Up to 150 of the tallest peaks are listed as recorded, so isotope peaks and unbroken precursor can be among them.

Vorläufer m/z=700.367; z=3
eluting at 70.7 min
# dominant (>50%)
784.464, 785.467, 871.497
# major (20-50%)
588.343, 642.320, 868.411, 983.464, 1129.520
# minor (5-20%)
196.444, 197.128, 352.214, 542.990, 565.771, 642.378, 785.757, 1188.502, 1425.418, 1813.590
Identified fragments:
- 588.343: y5
- 784.464: y7
- 871.497: y8
- 642.320: b5
- 868.411: b7
- 1129.520: b9
- 197.128: internal PV
- 785.467: y7 iso1
Candidate sequences:
  VQREEPEFNVSPVVQSVR, probability 90%
PTMs: none

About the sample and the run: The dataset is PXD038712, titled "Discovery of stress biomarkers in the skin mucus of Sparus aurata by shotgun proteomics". Sample: Sparus aurata. Recorded for this sample: material: skin mucus; treatment: hypoxia. Digestion protease: trypsin. Run on Q Exactive.